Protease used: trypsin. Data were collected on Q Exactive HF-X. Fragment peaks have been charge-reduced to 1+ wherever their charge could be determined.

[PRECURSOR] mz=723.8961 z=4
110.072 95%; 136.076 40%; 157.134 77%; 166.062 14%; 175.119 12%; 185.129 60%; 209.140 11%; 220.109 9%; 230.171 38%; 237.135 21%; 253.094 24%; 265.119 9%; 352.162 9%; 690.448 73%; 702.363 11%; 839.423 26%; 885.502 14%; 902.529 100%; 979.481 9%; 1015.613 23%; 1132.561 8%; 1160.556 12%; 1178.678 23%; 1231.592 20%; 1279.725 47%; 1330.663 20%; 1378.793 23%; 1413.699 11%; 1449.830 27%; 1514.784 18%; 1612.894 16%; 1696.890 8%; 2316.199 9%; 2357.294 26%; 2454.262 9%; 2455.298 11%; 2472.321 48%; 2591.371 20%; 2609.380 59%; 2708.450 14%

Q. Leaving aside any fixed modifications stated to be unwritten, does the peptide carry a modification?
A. Yes, as follows: a TMT 6/10/11-plex tag on K7 and a TMT 6/10/11-plex tag on K19.

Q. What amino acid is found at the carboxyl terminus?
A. Arginine (R)

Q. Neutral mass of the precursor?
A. 2891.555 Da, found by subtracting 1.00728 from the m/z and multiplying the difference by 4.

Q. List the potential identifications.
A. AIVHDNK[TMT6plex]DGTYAVTYIPDK[TMT6plex]TGR, probability 99%

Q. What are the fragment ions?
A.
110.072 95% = immonium H; 136.076 40% = immonium Y; 157.134 77% = a2; 166.062 14% = n/a; 175.119 12% = y1; 185.129 60% = b2; 209.140 11% = VH-CO internal; 220.109 9% = n/a; 230.171 38% = intact tag; 237.135 21% = VH internal; 253.094 24% = HD internal; 265.119 9% = TY internal; 352.162 9% = VHD internal; 690.448 73% = y4; 702.363 11% = DNK[TMT6plex]D internal; 839.423 26% = n/a; 885.502 14% = y6-NH3; 902.529 100% = y6; 979.481 9% = n/a; 1015.613 23% = y7; 1132.561 8% = n/a; 1160.556 12% = n/a; 1178.678 23% = y8; 1231.592 20% = n/a; 1279.725 47% = y9; 1330.663 20% = n/a; 1378.793 23% = y10; 1413.699 11% = n/a; 1449.830 27% = y11; 1514.784 18% = b12; 1612.894 16% = y12; 1696.890 8% = b14-H2O; 2316.199 9% = n/a; 2357.294 26% = y17; 2454.262 9% = n/a; 2455.298 11% = y18-NH3; 2472.321 48% = y18; 2591.371 20% = y19-H2O; 2609.380 59% = y19; 2708.450 14% = y20

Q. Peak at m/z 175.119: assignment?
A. The peak at m/z 175.119 belongs to y1, i.e. the last residue (R), charge 1+.

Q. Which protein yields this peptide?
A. Filamin-B (FLNB, O75369), residues 1566 to 1587.

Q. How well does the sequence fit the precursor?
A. Theory gives m/z 723.8960; the error is then +0.2 ppm.

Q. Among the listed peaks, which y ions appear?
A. y1, y4, y6, y7, y8, y9, y10, y11, y12, y17, y18, y19 and y20.